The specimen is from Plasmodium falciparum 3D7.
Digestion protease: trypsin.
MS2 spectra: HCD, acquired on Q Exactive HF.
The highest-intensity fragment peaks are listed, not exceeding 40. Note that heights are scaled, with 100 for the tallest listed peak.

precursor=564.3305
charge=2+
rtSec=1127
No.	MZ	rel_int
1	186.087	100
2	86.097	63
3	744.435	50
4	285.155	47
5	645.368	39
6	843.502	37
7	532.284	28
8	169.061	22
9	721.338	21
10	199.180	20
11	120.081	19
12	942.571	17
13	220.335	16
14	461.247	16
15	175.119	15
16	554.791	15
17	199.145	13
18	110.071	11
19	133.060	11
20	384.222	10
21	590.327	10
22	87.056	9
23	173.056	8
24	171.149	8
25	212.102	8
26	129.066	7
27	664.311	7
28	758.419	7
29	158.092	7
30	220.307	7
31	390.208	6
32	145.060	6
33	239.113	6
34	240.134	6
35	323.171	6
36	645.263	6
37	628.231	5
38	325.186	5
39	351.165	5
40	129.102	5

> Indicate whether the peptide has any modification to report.
No modification to report.

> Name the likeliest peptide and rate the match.
GQVVVIAATNR [confident]

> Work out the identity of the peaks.
m/z 86.097: L/I immonium
m/z 87.056: N immonium
m/z 158.092: a2
m/z 169.061: b2-NH3
m/z 171.149: int VV-CO
m/z 175.119: y1
m/z 186.087: b2
m/z 199.145: int VV
m/z 285.155: b3
m/z 384.222: b4
m/z 390.208: y3
m/z 461.247: y4
m/z 532.284: y5
m/z 645.368: y6
m/z 744.435: y7
m/z 843.502: y8
m/z 942.571: y9

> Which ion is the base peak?
The peak at m/z 186.087 is the ion b2, which here means the first 2 residues (GQ), charge 1+.

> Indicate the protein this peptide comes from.
Cell division cycle protein 48 homologue, putative (PF3D7_0619400, C6KT34), residues 342 to 352.

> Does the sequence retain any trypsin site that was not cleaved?
It has none.